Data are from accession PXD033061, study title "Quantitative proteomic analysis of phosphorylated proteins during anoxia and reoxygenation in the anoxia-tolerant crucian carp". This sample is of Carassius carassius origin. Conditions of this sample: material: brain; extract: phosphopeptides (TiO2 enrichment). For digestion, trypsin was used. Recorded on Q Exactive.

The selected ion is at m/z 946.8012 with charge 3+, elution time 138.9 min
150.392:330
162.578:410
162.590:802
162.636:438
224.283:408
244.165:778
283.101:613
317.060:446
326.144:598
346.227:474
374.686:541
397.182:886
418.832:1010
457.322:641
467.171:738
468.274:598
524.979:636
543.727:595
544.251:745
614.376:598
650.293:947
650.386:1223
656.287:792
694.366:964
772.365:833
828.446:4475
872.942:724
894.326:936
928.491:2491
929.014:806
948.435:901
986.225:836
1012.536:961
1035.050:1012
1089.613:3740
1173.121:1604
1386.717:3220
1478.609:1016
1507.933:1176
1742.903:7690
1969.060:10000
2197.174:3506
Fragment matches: 244.165 -> y2+ +PK | 1386.717 -> y13+ | 1742.903 -> y17+ | 928.491 -> y18++ +L | 1969.060 -> y19+ +I | 2197.174 -> y21+ +EV | 326.144 -> b4-H3PO4+ | 397.182 -> b5-H3PO4+ | 544.251 -> b6-H3PO4+ | 772.365 -> b8-H3PO4+
Peptide: AS[Phospho]GQAFEVILSPTAPDAKGEFPLSTPK
P(correct): 90%
Mods: phosphorylation on S2
Molecular formula: C125H197N30O43P
Theoretical neutral mass: 2837.3888 Da
Intensity explained: 49%
Bonds covered: 6 of 26
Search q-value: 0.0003
From protein: Stathmin (LOC113059196, A0A6P6LFD2)
Precursor neutral mass: 2837.382 Da
Residues the ladder does not order: A1-F6, E7-V8, S11-A14, P15-T25, P26-K27